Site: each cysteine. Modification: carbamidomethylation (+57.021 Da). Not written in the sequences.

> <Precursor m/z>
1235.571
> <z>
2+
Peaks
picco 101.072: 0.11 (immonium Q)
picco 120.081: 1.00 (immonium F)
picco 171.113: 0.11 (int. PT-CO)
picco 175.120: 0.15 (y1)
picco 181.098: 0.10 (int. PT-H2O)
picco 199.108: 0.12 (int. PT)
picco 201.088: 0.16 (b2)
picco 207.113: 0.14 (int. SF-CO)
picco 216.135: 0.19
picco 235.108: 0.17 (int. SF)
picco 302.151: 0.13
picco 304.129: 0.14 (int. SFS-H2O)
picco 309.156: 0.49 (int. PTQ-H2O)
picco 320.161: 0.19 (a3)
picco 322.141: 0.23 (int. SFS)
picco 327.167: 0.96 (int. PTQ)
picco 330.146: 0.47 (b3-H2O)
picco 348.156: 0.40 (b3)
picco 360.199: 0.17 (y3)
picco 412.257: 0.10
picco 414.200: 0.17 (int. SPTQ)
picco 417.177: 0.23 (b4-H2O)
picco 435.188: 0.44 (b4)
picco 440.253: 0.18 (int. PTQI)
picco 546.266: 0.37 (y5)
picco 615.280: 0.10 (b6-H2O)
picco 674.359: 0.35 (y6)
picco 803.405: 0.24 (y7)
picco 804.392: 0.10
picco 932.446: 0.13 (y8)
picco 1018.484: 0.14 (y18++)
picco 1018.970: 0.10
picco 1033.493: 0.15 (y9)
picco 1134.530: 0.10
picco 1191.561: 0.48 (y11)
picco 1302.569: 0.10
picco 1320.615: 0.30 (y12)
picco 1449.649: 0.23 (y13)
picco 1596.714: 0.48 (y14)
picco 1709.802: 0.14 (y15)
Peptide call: (+42.01)-ASFSPTQIFEEGTTEEKGENAR
How sure: confident
Modified residues: acetylation on the N-terminus | Chemical formula: C105H160N28O41 | Monoisotopic mass: 2469.1296 Da | Share of listed intensity explained: 92% | Backbone bonds with an ion: 15 of 21 | Stretches of unproven order: A1-S2, P5-Q7, G12-T13, G18-E19, N20-A21

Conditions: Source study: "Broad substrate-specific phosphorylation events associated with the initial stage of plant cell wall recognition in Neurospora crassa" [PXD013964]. The sample is from Neurospora crassa. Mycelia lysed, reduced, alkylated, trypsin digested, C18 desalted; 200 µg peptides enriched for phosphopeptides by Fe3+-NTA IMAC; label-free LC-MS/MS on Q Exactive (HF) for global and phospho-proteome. The sample: strain: FGSC 2489; genotype: wild type; medium: Vogel's salts, pre-grown on 2% sucrose; treatment: D-xylose; dose: 2 mM; time: 2 minute. Proteolysis was carried out with trypsin.